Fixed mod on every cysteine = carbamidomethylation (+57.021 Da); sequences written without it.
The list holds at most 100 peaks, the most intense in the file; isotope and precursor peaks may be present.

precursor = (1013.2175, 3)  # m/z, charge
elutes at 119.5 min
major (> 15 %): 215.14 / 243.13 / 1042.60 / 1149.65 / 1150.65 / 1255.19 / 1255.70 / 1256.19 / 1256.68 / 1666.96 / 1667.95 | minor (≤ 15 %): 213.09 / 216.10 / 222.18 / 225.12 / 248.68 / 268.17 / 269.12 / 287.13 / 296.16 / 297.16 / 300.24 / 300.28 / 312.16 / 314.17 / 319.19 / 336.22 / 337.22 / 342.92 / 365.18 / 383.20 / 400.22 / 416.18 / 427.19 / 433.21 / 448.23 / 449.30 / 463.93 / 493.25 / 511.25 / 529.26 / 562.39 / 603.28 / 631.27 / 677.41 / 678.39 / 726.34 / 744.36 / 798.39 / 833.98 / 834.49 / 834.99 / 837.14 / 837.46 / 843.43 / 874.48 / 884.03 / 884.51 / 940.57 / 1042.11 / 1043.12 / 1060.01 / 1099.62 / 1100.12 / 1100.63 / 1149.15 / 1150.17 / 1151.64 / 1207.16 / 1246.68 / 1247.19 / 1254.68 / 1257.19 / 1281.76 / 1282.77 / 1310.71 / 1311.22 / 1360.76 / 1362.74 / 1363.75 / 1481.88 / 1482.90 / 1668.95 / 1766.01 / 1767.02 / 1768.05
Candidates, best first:
1) ELASQPDVDGFLVGGASLK[Label:2H(4)]PEFVDIINAK[Label:2H(4)] 99%
Modified residues: a SILAC label on K19 and a SILAC label on K29 | Formula: C137H209[2H]8N33O44 | Theoretical neutral mass: 3036.6259 Da | Precursor mass error: +1.6 ppm | Matched intensity: 77% | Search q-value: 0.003 | Neutral mass: 3036.631 Da | Order taken from the database: E1-L2, S4-Q5, P6-D7, G10-V13, G14-A16, S17-L18, P20-V23, A28-K29
Annotated peaks: internal PD (213.09), a2 (215.14), internal SQ (216.10), y2 (222.18), b2-H2O (225.12), b2 (243.13), internal ASQ-H2O (269.12), internal ASQ (287.13), b3-H2O (296.16), b3-H2O isotope (297.16), internal PDV (312.16), b3 (314.17), y3-NH3 (319.19), y3 (336.22), y3 isotope (337.22), b4-H2O (383.20), internal LASQ (400.22), internal PDVD (427.19), internal DGFL (433.21), y4 (449.30), b5-H2O (511.25), b5 (529.26), y5 (562.39), internal PDVDGF (631.27), y6 (677.41), y16^2+ (833.98), y16^2+ isotope (834.49), y16^2+ 2nd isotope (834.99), y20^2+ (1042.11), y21^2+ (1099.62), y21^2+ isotope (1100.12), y22^2+ (1149.15), y10 (1149.65), y10 isotope (1150.65), y10 2nd isotope (1151.64), y24-NH3^2+ (1246.68), y24-NH3^2+ isotope (1247.19), y24^2+ (1255.19), y24^2+ isotope (1255.70), y24^2+ 2nd isotope (1256.19), y24^2+ 3rd isotope (1256.68), y11 (1281.76), y11 isotope (1282.77), y25-NH3^2+ (1310.71), y25-NH3^2+ isotope (1311.22), y26^2+ (1362.74), y13 (1481.88), y16 (1666.96), y16 isotope (1667.95), y16 2nd isotope (1668.95)

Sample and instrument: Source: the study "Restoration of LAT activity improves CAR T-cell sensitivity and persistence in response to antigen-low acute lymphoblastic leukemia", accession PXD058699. Sample organism: Homo sapiens. Recorded for this sample: strain: Jurkat (CD22BBz CAR clone) co-incubated with NALM6; material: cells; time: 15 min co-incubation; extract: phosphopeptides (TiO2 and Fe-NTA enrichment); fraction: high pH fraction 5. The protease here was trypsin. Mass spectrometer: Q Exactive HF-X. Fragmentation method: HCD.